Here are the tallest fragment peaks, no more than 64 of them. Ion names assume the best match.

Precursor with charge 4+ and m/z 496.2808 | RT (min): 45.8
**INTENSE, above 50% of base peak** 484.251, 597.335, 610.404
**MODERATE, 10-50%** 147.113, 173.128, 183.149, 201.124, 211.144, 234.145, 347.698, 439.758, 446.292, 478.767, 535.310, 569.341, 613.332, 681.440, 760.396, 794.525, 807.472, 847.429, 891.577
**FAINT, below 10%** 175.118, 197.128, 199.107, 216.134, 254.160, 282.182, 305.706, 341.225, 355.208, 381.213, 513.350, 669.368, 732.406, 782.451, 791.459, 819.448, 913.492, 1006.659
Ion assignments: 147.113: y1, 355.208: y3, 669.368: y6, 782.451: y7, 913.492: y8, 478.767: b8^2, 535.310: b9^2, 201.124: y2-NH3
First choice: RRDISNTLIMLADKHAK
Estimated confidence: strong, 90%
Mass error: +2.5 ppm; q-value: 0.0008; Protein match: Metastasis-associated protein MTA3 (Mta3, Q924K8); Location: 48-64; Organism: Mus musculus; Observed mass: 1981.094 Da
Likely co-fragmented peptide: RTPELPLAPRPLK/3 at m/z 496.64, with 484.251: b4, 513.350: y4, 597.335: b5, 610.404: y5, 681.440: y6, 794.525: y7, 807.472: b7, 891.577: y8

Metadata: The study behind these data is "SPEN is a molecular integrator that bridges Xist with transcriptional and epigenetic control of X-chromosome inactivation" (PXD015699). Taxonomy: Mus musculus. Experimental condition: material: nuclear extract; extract: GFP-trap immunoprecipitate. The peptides result from digestion with trypsin. These are HCD spectra acquired on Q Exactive HF-X.